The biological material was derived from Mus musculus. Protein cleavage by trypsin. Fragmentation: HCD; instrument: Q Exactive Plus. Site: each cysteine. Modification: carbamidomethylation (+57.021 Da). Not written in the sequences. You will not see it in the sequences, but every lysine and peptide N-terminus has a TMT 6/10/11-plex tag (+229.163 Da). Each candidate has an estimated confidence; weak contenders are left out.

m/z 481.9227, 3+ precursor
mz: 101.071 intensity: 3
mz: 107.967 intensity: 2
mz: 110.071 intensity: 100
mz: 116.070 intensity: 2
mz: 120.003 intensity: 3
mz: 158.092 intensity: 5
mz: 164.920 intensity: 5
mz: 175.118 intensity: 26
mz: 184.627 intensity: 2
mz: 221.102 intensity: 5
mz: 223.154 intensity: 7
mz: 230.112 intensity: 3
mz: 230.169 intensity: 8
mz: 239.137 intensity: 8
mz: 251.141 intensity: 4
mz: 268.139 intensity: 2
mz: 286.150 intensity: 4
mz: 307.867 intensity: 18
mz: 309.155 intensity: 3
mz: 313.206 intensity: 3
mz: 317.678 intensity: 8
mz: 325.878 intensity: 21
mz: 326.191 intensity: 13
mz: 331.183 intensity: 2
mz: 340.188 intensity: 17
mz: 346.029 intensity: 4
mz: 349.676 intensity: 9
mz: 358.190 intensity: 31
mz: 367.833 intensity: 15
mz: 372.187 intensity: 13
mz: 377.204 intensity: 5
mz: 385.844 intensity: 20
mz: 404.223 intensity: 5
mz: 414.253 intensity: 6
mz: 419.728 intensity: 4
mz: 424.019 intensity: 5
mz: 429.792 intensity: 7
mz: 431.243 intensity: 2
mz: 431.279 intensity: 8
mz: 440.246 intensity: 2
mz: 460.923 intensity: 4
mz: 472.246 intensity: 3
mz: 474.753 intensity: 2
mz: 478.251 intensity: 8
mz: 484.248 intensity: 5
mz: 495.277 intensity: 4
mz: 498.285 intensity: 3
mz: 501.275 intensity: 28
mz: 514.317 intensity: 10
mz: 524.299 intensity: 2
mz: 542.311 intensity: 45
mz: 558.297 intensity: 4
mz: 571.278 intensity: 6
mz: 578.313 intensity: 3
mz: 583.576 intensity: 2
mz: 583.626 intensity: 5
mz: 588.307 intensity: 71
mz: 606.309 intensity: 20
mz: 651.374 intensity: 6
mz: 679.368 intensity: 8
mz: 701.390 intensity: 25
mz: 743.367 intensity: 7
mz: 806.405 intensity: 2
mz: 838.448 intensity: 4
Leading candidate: M[Oxidation]TQHISPTQR - very high
Modifications: oxidation on M1; Chemical formula: C57[13C]4H103N18[15N]O19S; Calculated monoisotopic mass: 1442.7503 Da; Error: -2.8 ppm; Share of listed intensity explained: 61%; Bond coverage: 8 of 9; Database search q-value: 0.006; Source protein: Acetyl-CoA carboxylase 1 (Acaca, Q5SWU9); Location: 2321-2330; Taxon: Mus musculus; Order not shown by the fragments: T8-Q9
Identified fragments: 110.071 imm. H, 588.307 y5, 542.311 b3-64, 501.275 y4, 175.118 y1, 701.390 y6, 606.309 b3, 372.187 b4^2+, 679.368 b4-64, 230.169 tag ion, 478.251 b2, 743.367 b4, 414.253 b2-64, 571.278 y5-17, 404.223 y3, 484.248 y4-17, 158.092 y1-17, 377.204 b1, 286.150 y2-17, 419.728 y7^2+, 838.448 y7, 251.141 y4^2+, 472.246 b6^2+, 230.112 int TQ, 101.071 imm. Q, 578.313 a3, 474.753 y8-18^2+